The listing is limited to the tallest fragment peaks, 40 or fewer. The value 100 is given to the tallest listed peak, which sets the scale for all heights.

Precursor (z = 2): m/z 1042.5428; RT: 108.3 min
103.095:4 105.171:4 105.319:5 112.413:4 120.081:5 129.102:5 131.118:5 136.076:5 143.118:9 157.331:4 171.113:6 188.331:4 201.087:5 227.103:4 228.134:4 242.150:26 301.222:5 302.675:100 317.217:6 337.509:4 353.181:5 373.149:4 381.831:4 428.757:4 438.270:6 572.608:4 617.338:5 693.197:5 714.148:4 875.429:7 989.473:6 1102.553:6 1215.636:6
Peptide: GILQAEGAEIINEENWGLK, 0.90
Mods: none
Precursor error: +6.0 ppm
Explained intensity: 20%
Bond coverage: 7 of 18
Precursor neutral mass: 2083.071 Da
Residues the ladder does not order: G1-I2, L3-E9, N15-W16, G17-K19
Fragment assignments: 129.102 -> y(1)-18; 143.118 -> a(2); 171.113 -> b(2); 317.217 -> y(3); 617.338 -> y(5); 875.429 -> y(7); 989.473 -> y(8); 1102.553 -> y(9); 1215.636 -> y(10)

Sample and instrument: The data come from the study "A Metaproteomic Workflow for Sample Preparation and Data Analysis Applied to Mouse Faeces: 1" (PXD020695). Conditions of this sample: organism: mouse gut metagenome; material: faeces. Proteolytic enzyme: trypsin. Precursors were fragmented using HCD; instrument: Q Exactive HF.